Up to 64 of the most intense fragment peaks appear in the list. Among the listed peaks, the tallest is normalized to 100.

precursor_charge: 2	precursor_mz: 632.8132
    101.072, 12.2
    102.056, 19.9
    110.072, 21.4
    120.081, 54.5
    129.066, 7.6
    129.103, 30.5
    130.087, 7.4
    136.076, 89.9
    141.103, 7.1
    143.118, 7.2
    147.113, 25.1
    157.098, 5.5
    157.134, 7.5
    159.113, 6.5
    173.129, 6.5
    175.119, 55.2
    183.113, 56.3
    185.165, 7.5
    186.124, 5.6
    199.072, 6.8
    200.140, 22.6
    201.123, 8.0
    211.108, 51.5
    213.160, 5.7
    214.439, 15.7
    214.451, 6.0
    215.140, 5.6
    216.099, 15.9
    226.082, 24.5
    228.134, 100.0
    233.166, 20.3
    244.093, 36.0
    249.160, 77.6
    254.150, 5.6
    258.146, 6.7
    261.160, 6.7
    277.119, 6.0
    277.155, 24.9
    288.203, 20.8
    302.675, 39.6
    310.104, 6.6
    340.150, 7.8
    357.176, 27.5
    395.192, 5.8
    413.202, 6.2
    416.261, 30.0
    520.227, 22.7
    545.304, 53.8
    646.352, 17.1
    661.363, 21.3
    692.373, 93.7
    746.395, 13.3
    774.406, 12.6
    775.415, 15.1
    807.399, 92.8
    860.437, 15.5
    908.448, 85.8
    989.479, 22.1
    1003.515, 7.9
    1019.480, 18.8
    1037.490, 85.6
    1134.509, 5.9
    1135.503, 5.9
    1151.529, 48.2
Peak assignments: 101.072 is immonium Q, 102.056 is immonium E, 120.081 is immonium F, 175.119 is y1+, 200.140 is a2+, 211.108 is b2-NH3+, 216.099 is int(NE-CO), 226.082 is int(NE-H2O), 228.134 is b2+, 244.093 is int(NE), 277.119 is int(FE), 288.203 is y2+, 340.150 is b3-NH3+, 357.176 is b3+, 416.261 is y3+, 545.304 is y4+, 692.373 is y5+, 807.399 is y6+, 908.448 is y7+, 1019.480 is y8-H2O+, 1037.490 is y8+, 1134.509 is y9-NH3+, 1135.503 is y9-NH3+ iso1, 1151.529 is y9+
Interpretation: INETDFEQIR [very high]
Modified residues: none | Theoretical neutral mass: 1263.6095 Da | Explained intensity: 59% | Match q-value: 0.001 | Precursor neutral mass: 1263.612 Da | Order not fixed by the main ion series: none

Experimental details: Recorded for this sample: organism: mouse gut metagenome; material: faeces. The enzyme used for digestion was trypsin. Acquisition details: instrument Q Exactive HF, fragmentation HCD.